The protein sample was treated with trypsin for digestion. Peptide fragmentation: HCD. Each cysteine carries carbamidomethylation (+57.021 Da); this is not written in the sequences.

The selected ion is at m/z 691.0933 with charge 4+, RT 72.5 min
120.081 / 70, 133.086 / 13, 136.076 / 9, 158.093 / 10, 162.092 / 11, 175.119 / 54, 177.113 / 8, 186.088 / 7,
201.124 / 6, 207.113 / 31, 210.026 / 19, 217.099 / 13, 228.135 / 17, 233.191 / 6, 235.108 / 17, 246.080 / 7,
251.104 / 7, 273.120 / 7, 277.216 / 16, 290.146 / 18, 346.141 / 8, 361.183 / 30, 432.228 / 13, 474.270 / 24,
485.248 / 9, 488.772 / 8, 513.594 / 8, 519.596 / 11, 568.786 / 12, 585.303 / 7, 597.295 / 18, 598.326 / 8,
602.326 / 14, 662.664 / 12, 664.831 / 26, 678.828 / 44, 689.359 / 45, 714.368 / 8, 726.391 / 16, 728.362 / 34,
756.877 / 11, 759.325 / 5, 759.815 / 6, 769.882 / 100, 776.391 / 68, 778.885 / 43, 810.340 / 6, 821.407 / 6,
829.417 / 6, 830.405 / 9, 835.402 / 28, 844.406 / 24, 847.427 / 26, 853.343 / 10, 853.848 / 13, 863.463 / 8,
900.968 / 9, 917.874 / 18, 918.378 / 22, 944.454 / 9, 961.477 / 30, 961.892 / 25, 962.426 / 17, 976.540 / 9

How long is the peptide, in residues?
The peptide has 24 residues.

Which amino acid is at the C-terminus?
Arginine (R)

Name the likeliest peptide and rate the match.
NRVDLQHLCGYVTMLNASSQLADR (secure)

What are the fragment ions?
175.119 y1
290.146 y2
361.183 y3
474.270 y4
602.326 y5
689.359 y6
776.391 y7
847.427 y8
961.477 y9
485.248 b4
598.326 b5
726.391 b6
432.228 b7 2+
976.540 b8
488.772 b8 2+
568.786 b9 2+
597.295 b10 2+
678.828 b11 2+
728.362 b12 2+
778.885 b13 2+
519.596 b13 3+
844.406 b14 2+
662.664 b17 3+
158.093 y1-NH3
273.120 y2-NH3
585.303 y5-NH3
829.417 y8-H2O
830.405 y8-NH3
944.454 y9-NH3
769.882 b13-H2O 2+
835.402 b14-H2O 2+
186.088 internal NA
201.124 internal VT
228.135 internal LN
136.076 immonium Y